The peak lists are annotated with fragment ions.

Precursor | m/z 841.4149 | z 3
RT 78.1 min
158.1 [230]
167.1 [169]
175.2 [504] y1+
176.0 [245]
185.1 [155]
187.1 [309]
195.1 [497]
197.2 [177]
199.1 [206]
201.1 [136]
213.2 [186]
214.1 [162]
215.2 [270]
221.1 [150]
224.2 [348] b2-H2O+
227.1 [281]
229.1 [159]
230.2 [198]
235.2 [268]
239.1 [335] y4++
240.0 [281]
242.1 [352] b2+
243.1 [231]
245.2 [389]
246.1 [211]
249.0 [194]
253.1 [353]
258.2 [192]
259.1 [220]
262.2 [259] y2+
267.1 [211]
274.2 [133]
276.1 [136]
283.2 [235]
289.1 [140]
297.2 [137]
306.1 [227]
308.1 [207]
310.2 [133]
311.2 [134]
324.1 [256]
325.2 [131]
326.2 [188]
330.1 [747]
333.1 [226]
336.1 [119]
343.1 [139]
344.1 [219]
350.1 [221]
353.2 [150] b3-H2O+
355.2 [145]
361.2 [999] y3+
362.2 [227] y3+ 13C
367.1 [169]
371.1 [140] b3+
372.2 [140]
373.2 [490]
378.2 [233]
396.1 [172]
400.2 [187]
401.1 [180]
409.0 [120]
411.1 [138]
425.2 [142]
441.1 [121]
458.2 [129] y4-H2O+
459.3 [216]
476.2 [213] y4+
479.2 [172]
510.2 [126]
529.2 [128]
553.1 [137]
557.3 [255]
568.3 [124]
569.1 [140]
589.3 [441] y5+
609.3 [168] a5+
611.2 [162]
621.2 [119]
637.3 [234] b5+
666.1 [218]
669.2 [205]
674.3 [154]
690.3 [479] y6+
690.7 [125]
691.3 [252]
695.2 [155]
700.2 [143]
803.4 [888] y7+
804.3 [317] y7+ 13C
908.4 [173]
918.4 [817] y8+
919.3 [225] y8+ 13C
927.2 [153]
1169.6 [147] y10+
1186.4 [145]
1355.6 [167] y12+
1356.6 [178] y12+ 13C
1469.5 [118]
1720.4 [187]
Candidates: {"KLEEHGMTQLGENHDITLDVSR": "99%"}
Mods: none
Mass error: -0.1 ppm
Matched intensity: 33%
Bonds covered: 13 of 21
Protein match: NADPH-dependent aldehyde reductase YqhD (yqhD, Q46856)
Neutral mass: 2521.223 Da
Residues the ladder does not order: K1-L2, E4-H5, G6-L10, G11-E12, N13-H14

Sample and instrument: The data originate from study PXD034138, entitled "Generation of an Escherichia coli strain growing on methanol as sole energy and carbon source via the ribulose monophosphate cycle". Sample origin: Escherichia coli. Sample conditions: material: cells. Enzymatic digestion was performed using trypsin. Acquired on Orbitrap Fusion Lumos. Fragment masses are of low resolution, good to about 0.5 m/z.